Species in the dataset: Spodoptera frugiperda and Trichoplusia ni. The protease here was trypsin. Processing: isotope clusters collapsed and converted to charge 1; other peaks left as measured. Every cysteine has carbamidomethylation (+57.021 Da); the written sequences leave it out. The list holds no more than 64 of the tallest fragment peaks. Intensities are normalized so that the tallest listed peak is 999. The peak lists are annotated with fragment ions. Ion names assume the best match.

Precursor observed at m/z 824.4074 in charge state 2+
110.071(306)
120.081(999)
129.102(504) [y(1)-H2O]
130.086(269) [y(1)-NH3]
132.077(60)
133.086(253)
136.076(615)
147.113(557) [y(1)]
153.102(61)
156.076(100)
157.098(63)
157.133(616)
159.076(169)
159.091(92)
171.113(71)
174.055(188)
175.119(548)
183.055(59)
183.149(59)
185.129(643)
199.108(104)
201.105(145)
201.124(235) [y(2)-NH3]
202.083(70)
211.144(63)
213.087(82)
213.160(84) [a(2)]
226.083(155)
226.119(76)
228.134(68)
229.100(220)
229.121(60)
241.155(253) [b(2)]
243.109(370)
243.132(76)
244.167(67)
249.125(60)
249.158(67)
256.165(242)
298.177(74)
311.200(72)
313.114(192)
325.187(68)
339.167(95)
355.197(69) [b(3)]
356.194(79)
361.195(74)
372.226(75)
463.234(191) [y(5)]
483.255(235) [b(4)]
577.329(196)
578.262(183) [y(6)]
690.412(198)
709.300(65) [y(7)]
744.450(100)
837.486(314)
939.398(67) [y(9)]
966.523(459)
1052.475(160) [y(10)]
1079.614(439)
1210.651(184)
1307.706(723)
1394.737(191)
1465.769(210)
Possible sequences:
1. (+27.99)-VINQILTEMDGMGAK (90%)
Mods: formylation on the N-terminus | Formula: C69H118N18O24S2 | Calculated mass: 1646.8008 Da | Error: -0.3 ppm | Cleavages seen: 9 of 14 | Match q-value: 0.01